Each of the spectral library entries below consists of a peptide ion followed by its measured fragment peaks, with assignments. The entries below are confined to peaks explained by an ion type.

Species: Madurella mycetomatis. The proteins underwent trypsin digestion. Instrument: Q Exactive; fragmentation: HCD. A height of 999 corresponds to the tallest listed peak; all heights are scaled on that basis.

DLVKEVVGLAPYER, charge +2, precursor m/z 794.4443
[175.119, 447] y1, [185.165, 171] int. LV-CO, [201.123, 805] a2, [213.160, 143] int. LV
[228.171, 148] int. VK, [229.118, 746] b2, [240.134, 144] int. KE-H2O, [258.144, 107] int. KE
[287.136, 74] y2-NH3, [328.186, 331] b3, [339.203, 66] int. GLAP, [357.212, 179] int. VKE
[385.207, 76] int. EVVG, [438.271, 54] b4-H2O, [456.281, 124] b4, [461.201, 54] int. APYE
[547.249, 311] y4-NH3, [564.281, 309] y4, [567.309, 123] b5-H2O, [585.322, 278] b5
[618.287, 84] y5-NH3, [630.850, 127] y11++, [635.314, 292] y5, [805.419, 973] y7
[904.485, 999] y8, [1003.555, 776] y9, [1114.583, 88] y10-H2O, [1132.600, 996] y10
[1260.695, 430] y11
Confidence in the match: very strong

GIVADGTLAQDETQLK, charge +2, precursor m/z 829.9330
[143.118, 845] a2, [147.113, 169] y1, [171.113, 999] b2, [260.197, 356] y2
[270.180, 725] b3, [286.140, 216] int. VAD, [371.229, 235] y3-NH3, [388.255, 183] y3
[489.305, 566] y4, [618.346, 363] y5, [733.372, 454] y6, [844.402, 314] y7-NH3
[861.428, 338] y7, [932.466, 978] y8, [1045.547, 431] y9, [1203.619, 297] y11
[1204.613, 301] y11 13C, [1318.648, 289] y12
Confidence in the match: very strong